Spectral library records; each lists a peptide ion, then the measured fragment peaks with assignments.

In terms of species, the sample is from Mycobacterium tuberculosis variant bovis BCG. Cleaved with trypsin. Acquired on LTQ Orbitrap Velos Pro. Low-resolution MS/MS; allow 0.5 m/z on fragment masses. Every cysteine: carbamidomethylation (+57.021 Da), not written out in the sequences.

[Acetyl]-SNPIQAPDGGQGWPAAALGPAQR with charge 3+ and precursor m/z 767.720
339.28 50
454.26 92 b4
471.27 200 y4
476.39 78 y10²⁺
528.36 272 y5
529.32 55 y5+i
546.24 54
582.37 93 b5
583.53 49
597.10 67
606.02 67
606.88 47
633.49 37
641.44 61 y6
644.65 44
653.42 486 b6
654.36 124 b6+i
662.15 65 y13²⁺
675.63 38
691.33 99
698.38 40
709.60 48
711.69 44
712.46 40
720.19 48
740.56 40
746.93 54
750.58 84 b7
755.98 209
783.50 38 y8
825.09 999 y17²⁺
826.04 164
831.09 72 b17²⁺
860.61 515 y18²⁺
861.59 57
862.65 39
863.53 37
887.78 165 b18²⁺
891.71 42
915.86 130
916.69 58
924.45 90 y19²⁺
925.11 105
951.56 249 y10
952.62 101 y10+i
956.23 46
965.24 48
977.55 164
978.52 182
979.60 64
1008.41 47
1013.07 60
1021.71 100
1029.41 44
1030.05 57
1068.98 64
1069.72 120
1077.89 238
1078.70 293
1090.71 42
1121.67 53
1178.71 60
1192.63 63
1350.72 62 b13
Confidence in the match: 99%

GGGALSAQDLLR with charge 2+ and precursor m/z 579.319
175.07 25 y1
215.04 88 a4
240.07 33
243.06 121 b4
283.09 17
287.19 18
288.15 87 y2
311.14 83
312.10 45
328.17 208 a5
329.22 29
356.16 274 b5
357.17 30 b5+i
383.18 36 y3-H2O
401.28 47 y3
415.17 32 a6
425.18 100 b6-H2O
426.15 18 b6-H2O+i
443.24 119 b6
455.93 19
458.43 34 y8²⁺
486.31 17
493.89 26 y9²⁺
496.26 62 b7-H2O
497.30 17 b7-H2O+i
514.26 80 b7
515.24 16 b7+i
516.32 144 y4
517.30 44 y4+i
522.47 45 y10²⁺
546.24 29
548.58 85
553.11 126
561.52 66
562.37 18
570.42 297 parent-H2O²⁺
624.35 21 b8-H2O
642.30 56 b8
644.36 228 y5
645.36 70 y5+i
698.29 19
700.73 16
701.49 20
712.67 16
715.41 406 y6
716.37 116 y6+i
757.33 41 b9
784.39 27 y7-H2O
785.38 24
802.42 999 y7
803.42 326 y7+i
818.72 62
819.48 19
852.44 26 b10-H2O
853.45 16
870.42 66 b10
871.39 22 b10+i
910.52 20
915.50 251 y8
916.48 109 y8+i
965.47 21 b11-H2O
966.54 23 b11-NH3
983.45 80 b11
984.59 32 b11+i
Confidence in the match: 99%

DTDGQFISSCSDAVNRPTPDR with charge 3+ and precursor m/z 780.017
301.21 21
387.38 20 y3
389.25 19 b4
428.50 20
448.09 20
478.10 22
499.23 34 b5-H2O
513.42 135 y9²⁺
517.28 72 b5
518.26 20 b5+i
545.48 24
561.18 26
571.00 27 y10²⁺
585.32 41 y5
614.57 23 y11²⁺
629.33 23
645.33 28
646.32 59 b6-H2O
647.39 49
664.32 154 b6
665.25 37 b6+i
694.64 53
702.84 59
708.21 64
727.55 37
730.16 22
735.78 22
736.52 24
738.05 267 y13²⁺
739.19 57
742.14 65
743.42 26
756.03 22
757.61 27
759.42 139 b7-H2O
760.47 77 b7-H2O+i
761.52 60
762.46 85
763.45 68
765.94 25
768.37 260
771.65 21
772.66 21
838.16 853 y15²⁺
838.98 245
846.42 27 b8-H2O
864.49 53 b8
911.71 999 y16²⁺
912.42 275
913.08 72
967.00 26
967.78 26
975.71 134 y17²⁺
976.98 37
995.79 37
1004.23 222 y18²⁺
1005.02 62
1052.95 40
1053.70 80
1061.76 431 y19²⁺
1062.65 170
1117.29 27
1387.91 32
1388.81 21
Confidence in the match: 99%

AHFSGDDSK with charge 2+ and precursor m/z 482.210
166.04 19
181.07 45 a2
192.07 103 b2-NH3
209.08 450 b2
210.07 33
216.11 30 y2-H2O
234.13 311 y2
235.12 20
301.11 27
315.19 54
338.23 27 b3-H2O
349.19 76 y3
356.18 234 b3
357.21 33 b3+i
361.30 24
400.00 22
417.44 14
437.50 17
438.29 16
443.28 32 b4
444.32 16
445.88 13
446.84 264 y8²⁺
449.61 27
450.40 16
451.54 19
453.21 14
454.30 12
455.89 19
458.96 19
459.95 20
461.18 13
463.45 42
464.80 726
465.91 19
467.02 15
470.25 25
473.04 238 parent-H2O²⁺
473.77 95
521.22 68 y5
522.21 45
590.23 13
608.26 325 y6
609.31 65 y6+i
615.31 85 b6
616.28 22 b6+i
647.27 59
648.33 22
659.15 20
661.33 33
662.36 15
695.30 37
712.28 34 b7-H2O
721.38 76
722.40 22
730.31 557 b7
731.28 180 b7+i
737.37 36 y7-H2O
738.39 13
755.37 999 y7
756.32 324 y7+i
817.32 33 b8
818.27 15 b8+i
835.46 15
Confidence in the match: 99%